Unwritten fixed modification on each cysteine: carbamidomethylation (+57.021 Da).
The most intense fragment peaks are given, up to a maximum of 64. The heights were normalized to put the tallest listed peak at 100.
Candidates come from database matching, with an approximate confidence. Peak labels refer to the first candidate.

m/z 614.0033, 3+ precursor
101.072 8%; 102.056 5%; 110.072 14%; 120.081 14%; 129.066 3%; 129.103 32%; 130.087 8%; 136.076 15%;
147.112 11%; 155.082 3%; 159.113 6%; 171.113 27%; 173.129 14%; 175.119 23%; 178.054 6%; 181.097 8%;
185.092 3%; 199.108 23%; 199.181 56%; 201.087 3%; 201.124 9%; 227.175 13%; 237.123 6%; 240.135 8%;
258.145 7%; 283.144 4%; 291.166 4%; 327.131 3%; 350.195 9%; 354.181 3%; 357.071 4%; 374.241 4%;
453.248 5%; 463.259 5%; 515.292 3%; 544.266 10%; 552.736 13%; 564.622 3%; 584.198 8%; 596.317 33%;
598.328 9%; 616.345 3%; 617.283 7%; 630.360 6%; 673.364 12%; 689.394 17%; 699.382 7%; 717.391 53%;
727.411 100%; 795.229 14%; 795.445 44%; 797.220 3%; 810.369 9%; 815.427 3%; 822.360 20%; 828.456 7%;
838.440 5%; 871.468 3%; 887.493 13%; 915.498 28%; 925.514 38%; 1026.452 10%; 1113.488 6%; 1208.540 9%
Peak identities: y1+ +K 147.112; y3+ +VQ 374.241; y6+ +GAQ 630.360; y7+ +P 727.411; y8+ +T 828.456; y9+ +P 925.514; y9++ 463.259; b5+ 515.292; b5++ 258.145; b6+ +T 616.345; b7+ +T 717.391; b9+ +PT 915.498; y1-H2O+ 129.103; y1-NH3+ 130.087; b6-H2O+ 598.328; b7-H2O+ 699.382; b7-H2O++ 350.195; b17-H2O++ 838.440; a7+ 689.394; a9+ 887.493; internal PGAQ 354.181; internal PGAQV 453.248; immonium Q 101.072
Sequences that fit:
#1 RVTGTTTPTPTPGAQVQK | 0.99
Elemental formula: C78H134N24O27
Calculated mass: 1838.9850 Da
Matched intensity: 44%
Bonds covered: 9 of 17
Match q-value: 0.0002
Measured neutral mass: 1838.988 Da
Residues whose order the peaks leave open: R1-T5, P8-T9, G13-Q15, V16-Q17

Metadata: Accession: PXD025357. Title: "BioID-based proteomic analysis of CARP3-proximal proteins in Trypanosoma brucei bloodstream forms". Sample organism: Trypanosoma brucei. Recorded for this sample: material: cells; time: bloodstream form. The digesting enzyme was trypsin. Recorded on Q Exactive. Note that fragments of known charge are reported as if singly charged.